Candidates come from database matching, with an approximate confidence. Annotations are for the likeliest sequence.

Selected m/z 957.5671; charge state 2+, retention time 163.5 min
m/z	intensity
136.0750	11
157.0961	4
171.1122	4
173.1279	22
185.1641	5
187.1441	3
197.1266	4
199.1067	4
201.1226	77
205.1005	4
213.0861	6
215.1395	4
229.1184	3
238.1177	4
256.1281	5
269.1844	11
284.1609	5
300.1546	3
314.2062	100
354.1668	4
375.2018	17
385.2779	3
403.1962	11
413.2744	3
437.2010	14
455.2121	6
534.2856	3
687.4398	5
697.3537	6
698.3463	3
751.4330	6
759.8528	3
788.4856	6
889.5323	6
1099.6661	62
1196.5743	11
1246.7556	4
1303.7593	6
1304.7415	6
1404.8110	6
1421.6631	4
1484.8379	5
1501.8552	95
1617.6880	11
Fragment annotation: {"y7": 687.4398, "y8": 788.4856, "y9": 889.5323, "y11": 1099.6661, "y13": 1303.7593, "y14": 1404.8110, "y15": 1501.8552, "y15^2": 751.4330, "b2": 201.1226, "b3": 314.2062, "b4": 413.2744, "y15-17": 1484.8379, "a2": 173.1279, "a4": 385.2779, "int(GL)": 171.1122, "int(LT-28)": 187.1441, "int(VP)": 197.1266, "int(PT)": 199.1067, "int(LT)": 215.1395, "int(PTG-18)": 238.1177, "int(PTG)": 256.1281, "int(PTGF)": 403.1962}
Proposed sequence: SILVPTGFPLTTGLGLSLK
Confidence: very strong
PTMs: none | Elemental formula: C90H152N20O25 | Error: -2.1 ppm | Backbone bonds with an ion: 9 of 18 | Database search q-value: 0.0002 | Protein match: Putative uncharacterized protein YHR045W (YHR045W, P38775)

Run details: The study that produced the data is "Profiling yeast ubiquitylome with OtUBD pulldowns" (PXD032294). Sample from Saccharomyces cerevisiae. Experimental condition: material: whole cell lysate, affinity pulldown eluate; medium: YPD; time: mid-exponential phase. The proteins had been digested by trypsin. Mass spectrometer used: Q Exactive.